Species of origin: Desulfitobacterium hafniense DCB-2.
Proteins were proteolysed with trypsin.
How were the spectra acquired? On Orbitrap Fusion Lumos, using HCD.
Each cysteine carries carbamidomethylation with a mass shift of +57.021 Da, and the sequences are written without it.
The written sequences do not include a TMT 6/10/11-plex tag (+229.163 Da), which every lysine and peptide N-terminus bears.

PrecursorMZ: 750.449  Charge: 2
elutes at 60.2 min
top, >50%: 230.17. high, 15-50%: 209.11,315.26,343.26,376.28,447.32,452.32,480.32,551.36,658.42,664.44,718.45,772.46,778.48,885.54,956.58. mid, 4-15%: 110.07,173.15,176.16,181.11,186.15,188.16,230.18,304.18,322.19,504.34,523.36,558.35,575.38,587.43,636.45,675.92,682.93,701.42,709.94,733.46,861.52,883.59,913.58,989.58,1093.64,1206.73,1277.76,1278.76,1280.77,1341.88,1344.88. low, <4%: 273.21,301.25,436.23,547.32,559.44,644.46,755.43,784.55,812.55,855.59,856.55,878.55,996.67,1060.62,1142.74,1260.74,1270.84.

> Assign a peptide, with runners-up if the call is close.
LHALNM[Oxidation]QAK (confidence 0.99)

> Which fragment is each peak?
110.07 is imm(H); 230.17 is intact tag; 315.26 is a1; 322.19 is HAL internal; 343.26 is b1; 376.28 is y1; 436.23 is HALN internal; 447.32 is y2; 452.32 is a2; 480.32 is b2; 523.36 is a3; 551.36 is b3; 558.35 is y3-NH3; 575.38 is y3; 636.45 is a4; 658.42 is y4-CH4SO; 664.44 is b4; 718.45 is prec-CH4SO²⁺; 772.46 is y5-CH4SO; 778.48 is b5; 861.52 is b6-CH4SO; 885.54 is y6-CH4SO; 956.58 is y7-CH4SO; 989.58 is b7-CH4SO; 1060.62 is b8-CH4SO; 1093.64 is y8-CH4SO

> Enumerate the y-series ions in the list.
y1, y2 and y3.

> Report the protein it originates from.
Hydrogen:quinone oxidoreductase (Dhaf_2742, B8FWF6), residues 175 to 183.